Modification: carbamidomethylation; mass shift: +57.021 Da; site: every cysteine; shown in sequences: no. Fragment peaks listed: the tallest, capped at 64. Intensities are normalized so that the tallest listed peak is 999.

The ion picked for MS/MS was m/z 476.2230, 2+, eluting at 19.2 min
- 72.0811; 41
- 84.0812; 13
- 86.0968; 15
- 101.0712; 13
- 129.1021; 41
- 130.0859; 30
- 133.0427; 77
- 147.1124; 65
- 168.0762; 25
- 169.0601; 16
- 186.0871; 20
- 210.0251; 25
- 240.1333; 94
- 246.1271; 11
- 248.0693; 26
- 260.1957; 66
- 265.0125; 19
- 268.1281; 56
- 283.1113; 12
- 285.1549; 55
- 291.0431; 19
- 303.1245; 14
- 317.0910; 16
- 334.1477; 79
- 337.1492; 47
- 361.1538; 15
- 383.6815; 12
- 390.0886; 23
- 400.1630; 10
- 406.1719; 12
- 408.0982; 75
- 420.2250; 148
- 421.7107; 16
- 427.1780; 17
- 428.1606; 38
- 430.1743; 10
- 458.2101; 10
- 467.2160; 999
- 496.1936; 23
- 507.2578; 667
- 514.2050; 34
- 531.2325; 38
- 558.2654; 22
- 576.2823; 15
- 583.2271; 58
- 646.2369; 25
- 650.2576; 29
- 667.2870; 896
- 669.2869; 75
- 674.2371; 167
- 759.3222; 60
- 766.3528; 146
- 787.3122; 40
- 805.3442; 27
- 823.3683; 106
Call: QGVCSCLK [99%]
Modifications: only the fixed ones | Monoisotopic mass: 950.4314 Da | Precursor mass error: +0.1 ppm | Share of listed intensity explained: 84% | Bonds covered: 6 of 7 | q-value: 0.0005 | Observed mass: 950.431 Da
Matched peaks:
147.11	y1
260.20	y2
420.23	y3
507.26	y4
667.29	y5
334.15	y5²⁺
766.35	y6
383.68	y6²⁺
186.09	b2
285.15	b3
129.10	y1-H2O
130.09	y1-NH3
650.26	y5-NH3
168.08	b2-H2O
169.06	b2-NH3
268.13	b3-NH3
427.18	b4-H2O
428.16	b4-NH3
514.21	b5-H2O
674.24	b6-H2O
787.31	b7-H2O
101.07	a1
467.22	parent-H2O²⁺
248.07	CS internal
361.15	SCL internal
390.09	CSC-H2O internal
408.10	CSC internal
72.08	immonium V
84.08	immonium K-NH3
86.10	immonium L/I
133.04	immonium C(cam)

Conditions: The proteins underwent trypsin digestion. Run on Q Exactive.